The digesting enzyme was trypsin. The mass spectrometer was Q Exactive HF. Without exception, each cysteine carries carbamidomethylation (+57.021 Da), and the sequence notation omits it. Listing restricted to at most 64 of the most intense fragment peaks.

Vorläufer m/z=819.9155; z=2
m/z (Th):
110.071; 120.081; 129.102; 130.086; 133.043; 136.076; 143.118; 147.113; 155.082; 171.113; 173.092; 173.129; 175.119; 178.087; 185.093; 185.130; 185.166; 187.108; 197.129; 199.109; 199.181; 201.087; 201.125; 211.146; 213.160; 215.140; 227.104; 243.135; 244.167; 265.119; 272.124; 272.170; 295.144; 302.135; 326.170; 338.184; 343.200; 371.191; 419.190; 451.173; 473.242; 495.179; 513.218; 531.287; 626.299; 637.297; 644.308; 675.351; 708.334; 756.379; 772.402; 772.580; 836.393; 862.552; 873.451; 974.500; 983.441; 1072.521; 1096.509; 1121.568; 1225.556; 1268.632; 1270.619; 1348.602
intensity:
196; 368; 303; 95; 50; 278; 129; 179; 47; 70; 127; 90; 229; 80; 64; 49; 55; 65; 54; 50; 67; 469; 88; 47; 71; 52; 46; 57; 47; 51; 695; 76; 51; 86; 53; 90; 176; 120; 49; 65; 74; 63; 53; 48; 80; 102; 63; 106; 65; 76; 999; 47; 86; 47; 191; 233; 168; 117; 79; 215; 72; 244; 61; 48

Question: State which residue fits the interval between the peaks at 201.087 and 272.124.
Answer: A gap of 71.037 fits alanine (A), residue mass 71.037.

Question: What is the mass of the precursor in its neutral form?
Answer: 1637.816 Da, the result of (m/z minus 1.00728) times 2.

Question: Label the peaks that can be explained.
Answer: 147.113 = y1 +K, 675.351 = y6, 772.402 = y7 +P, 873.451 = y8 +T, 974.500 = y9 +T, 1121.568 = y10 +F, 1268.632 = y11 +F, 201.087 = b2 +AE, 272.124 = b3 +A, 371.191 = b4 +V, 129.102 = y1-H2O, 130.086 = y1-NH3, 173.092 = a2, 343.200 = a4, 143.118 = int AV-CO, 171.113 = int AV, 185.130 = int AL, 199.109 = int TP, 295.144 = int FF, 626.299 = int PPCSAL, 120.081 = Imm-F, 133.043 = Imm-C(cam)

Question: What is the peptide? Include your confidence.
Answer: AEAVFFTTPPCSALK (99%)

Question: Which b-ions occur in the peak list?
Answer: b2, b3 and b4.

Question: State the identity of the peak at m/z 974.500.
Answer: The peak at m/z 974.500 is assigned to y9, which represents the last 9 residues (TTPPCSALK), charge 1+.

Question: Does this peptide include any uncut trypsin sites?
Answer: Missed sites: 0.